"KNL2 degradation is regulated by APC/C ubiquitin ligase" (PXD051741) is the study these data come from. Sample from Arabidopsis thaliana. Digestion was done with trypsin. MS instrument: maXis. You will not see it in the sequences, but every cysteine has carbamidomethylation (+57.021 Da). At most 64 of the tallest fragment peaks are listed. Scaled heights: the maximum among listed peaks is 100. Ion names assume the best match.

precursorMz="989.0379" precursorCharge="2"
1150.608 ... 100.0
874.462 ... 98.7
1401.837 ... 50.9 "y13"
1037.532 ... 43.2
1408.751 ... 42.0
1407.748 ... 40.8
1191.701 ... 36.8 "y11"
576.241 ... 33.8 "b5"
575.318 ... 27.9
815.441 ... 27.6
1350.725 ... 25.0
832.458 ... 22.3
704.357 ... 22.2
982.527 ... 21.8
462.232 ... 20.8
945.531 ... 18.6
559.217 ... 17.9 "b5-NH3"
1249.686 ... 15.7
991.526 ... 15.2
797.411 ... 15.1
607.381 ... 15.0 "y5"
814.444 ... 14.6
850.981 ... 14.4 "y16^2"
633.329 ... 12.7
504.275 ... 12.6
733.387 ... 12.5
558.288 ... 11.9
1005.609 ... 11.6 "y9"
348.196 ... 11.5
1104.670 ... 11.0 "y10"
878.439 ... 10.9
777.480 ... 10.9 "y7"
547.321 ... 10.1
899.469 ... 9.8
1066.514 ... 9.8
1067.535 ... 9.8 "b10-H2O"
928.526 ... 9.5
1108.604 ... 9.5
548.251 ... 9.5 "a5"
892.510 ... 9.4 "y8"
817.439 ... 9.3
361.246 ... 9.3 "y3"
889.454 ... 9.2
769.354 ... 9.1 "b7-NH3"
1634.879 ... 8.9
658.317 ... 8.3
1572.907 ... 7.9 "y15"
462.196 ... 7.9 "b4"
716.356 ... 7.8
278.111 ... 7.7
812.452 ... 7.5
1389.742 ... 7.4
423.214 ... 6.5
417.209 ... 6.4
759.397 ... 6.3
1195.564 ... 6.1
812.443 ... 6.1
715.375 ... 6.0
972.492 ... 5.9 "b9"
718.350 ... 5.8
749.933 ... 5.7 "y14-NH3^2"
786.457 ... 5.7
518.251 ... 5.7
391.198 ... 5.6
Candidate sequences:
1. FEQGNPISVLDGIFVTIK	0.99
Modifications: none; Chemical formula: C92H145N21O27; Theoretical neutral mass: 1976.0619 Da; Mass error: -0.3 ppm; Cleavages seen: 11 of 17; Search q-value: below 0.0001; Residues whose order the peaks leave open: F1-E2, P6-I7, G12-I13, F14-V15, T16-K18